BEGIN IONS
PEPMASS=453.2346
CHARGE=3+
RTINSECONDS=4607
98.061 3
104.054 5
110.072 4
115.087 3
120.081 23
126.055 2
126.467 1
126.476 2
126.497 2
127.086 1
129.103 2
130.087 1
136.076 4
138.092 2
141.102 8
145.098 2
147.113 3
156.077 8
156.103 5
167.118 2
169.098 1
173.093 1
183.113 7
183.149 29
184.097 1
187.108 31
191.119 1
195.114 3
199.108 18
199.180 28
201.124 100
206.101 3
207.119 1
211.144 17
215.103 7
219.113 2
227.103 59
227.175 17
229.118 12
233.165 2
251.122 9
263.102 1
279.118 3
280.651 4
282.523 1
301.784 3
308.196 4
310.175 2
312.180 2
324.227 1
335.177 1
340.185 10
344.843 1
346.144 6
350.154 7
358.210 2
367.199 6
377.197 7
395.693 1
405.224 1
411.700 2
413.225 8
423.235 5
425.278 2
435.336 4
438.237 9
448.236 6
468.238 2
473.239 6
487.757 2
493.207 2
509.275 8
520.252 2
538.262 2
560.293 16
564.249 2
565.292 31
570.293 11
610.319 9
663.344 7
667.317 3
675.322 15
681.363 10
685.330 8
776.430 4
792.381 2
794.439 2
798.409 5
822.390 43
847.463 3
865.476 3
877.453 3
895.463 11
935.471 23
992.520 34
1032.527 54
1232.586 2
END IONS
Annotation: y1 +K at 147.113, y2 +Y at 310.175, y3 +G at 367.199, y4 +A at 438.237, y5 +A at 509.275, y6 +T at 610.319, y7 +A at 681.363, y8 +L at 794.439, y9 +A at 865.476, b2 +DV at 215.103, b3 +M at 346.144, b4 +F at 493.207, b5 +A at 564.249, y1-H2O at 129.103, y1-NH3 at 130.087, y7-H2O at 663.344, y8-H2O at 776.430, y9-H2O at 847.463, a2 at 187.108, Imm-M at 104.054, Imm-F at 120.081, Imm-Y at 136.076
Ranked matches:
1. DVMFALATAAGYK (99%)
Modifications: none; Elemental formula: C62H96N14O18S; Theoretical neutral mass: 1356.6748 Da; Precursor mass error: +5.3 ppm; Explained intensity: 17%; Bond coverage: 11 of 12; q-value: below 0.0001

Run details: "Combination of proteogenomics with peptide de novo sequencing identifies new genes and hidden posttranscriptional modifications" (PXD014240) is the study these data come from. The sample was prepared from Sordaria macrospora. Sample details: strain: R19027 (wild type); genotype: wild type; genome: PRJNA391581; material: mycelium; time: 7 days; medium: BMM liquid medium; method: trypsin digestion, pH 8. The protease here was trypsin.